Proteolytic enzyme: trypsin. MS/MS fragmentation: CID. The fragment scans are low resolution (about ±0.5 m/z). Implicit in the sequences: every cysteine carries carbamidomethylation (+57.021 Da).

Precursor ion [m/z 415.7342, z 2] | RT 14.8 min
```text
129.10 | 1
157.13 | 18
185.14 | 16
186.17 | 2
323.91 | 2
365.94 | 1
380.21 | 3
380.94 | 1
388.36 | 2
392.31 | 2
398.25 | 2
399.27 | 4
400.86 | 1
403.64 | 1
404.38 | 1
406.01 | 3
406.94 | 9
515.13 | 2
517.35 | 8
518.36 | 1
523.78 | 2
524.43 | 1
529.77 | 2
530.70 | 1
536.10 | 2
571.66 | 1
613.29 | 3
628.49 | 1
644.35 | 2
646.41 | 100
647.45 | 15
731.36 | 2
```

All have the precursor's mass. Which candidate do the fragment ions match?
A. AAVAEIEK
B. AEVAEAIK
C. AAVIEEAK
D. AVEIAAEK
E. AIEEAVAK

Answer E: AIEEAVAK.

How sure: high, 99%
Assignments:
517.35 → y5
646.41 → y6
380.21 → y7^2+
185.14 → b2
613.29 → b6
157.13 → a2
406.94 → parent-18^2+
518.36 → y5 isotope
647.45 → y6 isotope